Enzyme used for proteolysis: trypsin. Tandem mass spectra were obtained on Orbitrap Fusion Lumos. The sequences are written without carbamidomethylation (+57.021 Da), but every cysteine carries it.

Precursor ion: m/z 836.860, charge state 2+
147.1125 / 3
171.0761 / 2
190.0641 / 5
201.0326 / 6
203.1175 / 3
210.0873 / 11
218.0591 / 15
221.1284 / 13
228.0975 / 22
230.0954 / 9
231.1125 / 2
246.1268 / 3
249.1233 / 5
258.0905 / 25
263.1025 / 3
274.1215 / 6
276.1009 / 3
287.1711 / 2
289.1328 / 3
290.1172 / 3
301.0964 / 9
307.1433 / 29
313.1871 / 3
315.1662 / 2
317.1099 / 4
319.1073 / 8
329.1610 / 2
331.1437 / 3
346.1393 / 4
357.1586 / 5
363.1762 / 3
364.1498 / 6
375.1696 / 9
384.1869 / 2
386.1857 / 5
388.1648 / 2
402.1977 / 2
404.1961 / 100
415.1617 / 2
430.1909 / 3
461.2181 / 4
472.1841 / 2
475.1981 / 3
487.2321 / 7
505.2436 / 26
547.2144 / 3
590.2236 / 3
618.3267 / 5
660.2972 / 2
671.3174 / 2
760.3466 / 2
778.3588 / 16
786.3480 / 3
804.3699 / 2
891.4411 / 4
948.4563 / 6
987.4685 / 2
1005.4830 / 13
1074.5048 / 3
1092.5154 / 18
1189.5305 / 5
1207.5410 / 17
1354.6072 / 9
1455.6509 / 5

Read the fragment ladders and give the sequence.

A precursor at m/z 836.860 with charge 2+ means a neutral mass of 1671.705 Da.

The y series is read from the C-terminus and starts from water plus a proton (19.018):
y1 147.1125: +128.0947 = K
y2 307.1433: +160.0308 = C(+57.02)
y3 404.1961: +97.0528 = P
y4 505.2436: +101.0475 = T
y5 618.3267: +113.0831 = L/I
y6 778.3588: +160.0321 = C(+57.02)
y7 891.4411: +113.0823 = L/I
y8 948.4563: +57.0152 = G
y9 1005.4830: +57.0267 = G
y10 1092.5154: +87.0324 = S
y11 1207.5410: +115.0256 = D
y12 1354.6072: +147.0662 = F
y13 1455.6509: +101.0437 = T
Final y -> MH+: 217.06 = perhaps C(+57.02) + G (order unknown)

b series, N-terminal end first, starting from the mass of a proton (1.007):
b2 218.0591: +217.0518 = perhaps C(+57.02) + G (order unknown)
b3 319.1073: +101.0482 = T

Reading, N- to C-terminus: [gap 217.0518]TFDSGGLCLTPCK (unresolved stretches are given as masses). I and L are not distinguished.

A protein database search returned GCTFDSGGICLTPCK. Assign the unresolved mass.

- GC(+57.02): calculated 217.052, observed 217.0518
Its calculated mass is 1671.705 Da, and the precursor gives 1671.705.

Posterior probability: 99%
Fragment annotation:
147.1125	y(1)
190.0641	a(2)
218.0591	b(2)
221.1284	int TF-CO
230.0954	int PC-CO
231.1125	int TF-H2O
246.1268	int IC-CO
249.1233	int TF
258.0905	int PC
263.1025	int FD
274.1215	int IC
289.1328	y(2)-H2O
290.1172	y(2)-NH3
301.0964	b(3)-H2O
307.1433	y(2)
315.1662	int SGGI
317.1099	int DSGG
319.1073	b(3)
331.1437	int GIC
346.1393	int TFD-H2O
357.1586	int CLT-H2O
364.1498	int TFD
375.1696	int CLT
386.1857	y(3)-H2O
388.1648	int GGIC
404.1961	y(3)
487.2321	y(4)-H2O
505.2436	y(4)
618.3267	y(5)
760.3466	y(6)-H2O
778.3588	y(6)
891.4411	y(7)
948.4563	y(8)
987.4685	y(9)-H2O
1005.4830	y(9)
1074.5048	y(10)-H2O
1092.5154	y(10)
1189.5305	y(11)-H2O
1207.5410	y(11)
1354.6072	y(12)
1455.6509	y(13)